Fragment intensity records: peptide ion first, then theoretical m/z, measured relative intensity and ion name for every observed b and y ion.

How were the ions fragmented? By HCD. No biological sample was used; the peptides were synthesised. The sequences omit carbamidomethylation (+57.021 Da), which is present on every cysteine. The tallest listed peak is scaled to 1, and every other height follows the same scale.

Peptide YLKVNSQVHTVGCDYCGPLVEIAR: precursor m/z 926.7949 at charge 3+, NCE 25
mz=175.119, h=0.232, annotation=y1;
mz=246.156, h=0.138, annotation=y2;
mz=277.155, h=0.315, annotation=b2;
mz=359.240, h=0.170, annotation=y3;
mz=405.250, h=0.223, annotation=b3;
mz=488.283, h=0.429, annotation=y4;
mz=504.318, h=0.647, annotation=b4;
mz=507.774, h=0.135, annotation=y9²⁺;
mz=535.293, h=0.237, annotation=b9²⁺;
mz=585.817, h=0.267, annotation=b10²⁺;
mz=587.351, h=0.180, annotation=y5;
mz=618.361, h=0.134, annotation=b5;
mz=635.351, h=0.241, annotation=b11²⁺;
mz=743.877, h=0.128, annotation=b13²⁺;
mz=797.488, h=0.392, annotation=y7;
mz=801.391, h=0.552, annotation=b14²⁺;
mz=804.879, h=0.093, annotation=y14²⁺;
mz=854.509, h=1.000, annotation=y8;
mz=882.922, h=0.302, annotation=b15²⁺;
mz=932.520, h=0.214, annotation=b8;
mz=962.938, h=0.384, annotation=b16²⁺;
mz=973.467, h=0.168, annotation=y17²⁺;
mz=991.448, h=0.145, annotation=b17²⁺;
mz=1014.540, h=0.723, annotation=y9;
mz=1069.579, h=0.170, annotation=b9;
mz=1081.012, h=0.169, annotation=y19²⁺;
mz=1138.033, h=0.639, annotation=y20²⁺;
mz=1177.603, h=0.466, annotation=y10;
mz=1187.568, h=0.567, annotation=y21²⁺;
mz=1251.615, h=0.330, annotation=y22²⁺;
mz=1269.695, h=0.105, annotation=b11;
mz=1292.630, h=0.169, annotation=y11;
mz=1452.661, h=0.162, annotation=y12;
mz=1509.682, h=0.564, annotation=y13;
mz=1608.751, h=0.093, annotation=y14;
mz=1709.799, h=0.111, annotation=y15

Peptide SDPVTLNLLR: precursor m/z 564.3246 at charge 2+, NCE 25
mz=175.119, h=0.015, annotation=y1;
mz=203.066, h=0.041, annotation=b2;
mz=288.203, h=0.015, annotation=y2;
mz=300.119, h=0.040, annotation=b3;
mz=365.235, h=0.003, annotation=y6²⁺;
mz=399.187, h=0.027, annotation=b4;
mz=401.287, h=0.011, annotation=y3;
mz=414.769, h=0.002, annotation=y7²⁺;
mz=463.295, h=1.000, annotation=y8²⁺;
mz=500.235, h=0.017, annotation=b5;
mz=515.330, h=0.049, annotation=y4;
mz=520.809, h=0.013, annotation=y9²⁺;
mz=613.319, h=0.006, annotation=b6;
mz=628.414, h=0.059, annotation=y5;
mz=727.362, h=0.002, annotation=b7;
mz=729.462, h=0.251, annotation=y6;
mz=828.530, h=0.046, annotation=y7;
mz=840.446, h=0.003, annotation=b8;
mz=925.583, h=0.088, annotation=y8;
mz=953.530, h=0.002, annotation=b9

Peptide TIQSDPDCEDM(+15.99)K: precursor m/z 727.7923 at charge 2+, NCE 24
mz=147.113, h=0.035, annotation=y1;
mz=215.139, h=0.334, annotation=b2;
mz=294.148, h=0.103, annotation=y2;
mz=343.198, h=0.341, annotation=b3;
mz=409.175, h=0.067, annotation=y3;
mz=430.230, h=0.064, annotation=b4;
mz=455.668, h=0.155, annotation=y7²⁺;
mz=513.181, h=0.029, annotation=y8²⁺;
mz=538.218, h=0.047, annotation=y4;
mz=545.257, h=0.295, annotation=b5;
mz=620.726, h=0.993, annotation=y10²⁺;
mz=677.268, h=0.052, annotation=y11²⁺;
mz=698.248, h=0.088, annotation=y5;
mz=757.336, h=0.008, annotation=b7;
mz=813.275, h=0.032, annotation=y6;
mz=910.328, h=1.000, annotation=y7;
mz=917.367, h=0.011, annotation=b8;
mz=1025.355, h=0.223, annotation=y8;
mz=1046.410, h=0.018, annotation=b9;
mz=1112.387, h=0.624, annotation=y9;
mz=1161.436, h=0.019, annotation=b10;
mz=1240.446, h=0.321, annotation=y10;
mz=1308.472, h=0.009, annotation=b11